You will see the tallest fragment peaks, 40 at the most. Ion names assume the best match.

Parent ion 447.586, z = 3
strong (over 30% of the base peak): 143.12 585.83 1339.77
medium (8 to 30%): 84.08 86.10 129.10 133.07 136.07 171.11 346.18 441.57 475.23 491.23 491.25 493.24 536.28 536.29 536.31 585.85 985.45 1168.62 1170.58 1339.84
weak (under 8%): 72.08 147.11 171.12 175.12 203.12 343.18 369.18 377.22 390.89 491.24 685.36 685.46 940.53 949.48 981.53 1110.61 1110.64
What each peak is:
imm. V: 72.08
imm. L/I: 86.10
a_2: 143.12
b_2: 171.11
y_1: 175.12
y_7^2+: 343.18
y_4: 346.18
b_7^2+: 377.22
y_5: 475.23
y_10^2+: 536.29
y_11^2+: 585.83
y_7: 685.36
y_9: 940.53
Ranked matches:
1) GIVMRVPLEGGGR (confidence 99%)
Formula: C57H101N19O16S; Share of listed intensity explained: 46%; Bond coverage: 8 of 12; Source protein: DUF3117 domain-containing protein (D3105_24550, A0A2U8NLD4); Residues: 21-33; Organism: Streptomyces globisporus; Neutral mass: 1339.736 Da

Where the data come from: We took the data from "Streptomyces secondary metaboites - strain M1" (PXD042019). The sample material stems from Streptomyces globisporus. A Streptomyces globisporus isolate (strain M1) from the rhizosphere of a traditional medicinal plant was characterised as a source of antimicrobial secondary metabolites. Its intracellular proteome from mycelium of a three-day broth culture was profiled by a single label-free shotgun proteomics run. Conditions of this sample: strain: M1 (rhizosphere isolate); material: mycelium (intracellular proteins); time: 3 days; extract: tryptic/Lys-C peptides of TCA-precipitated protein. Enzyme used for proteolysis: trypsin. Source instrument: TripleTOF 5600.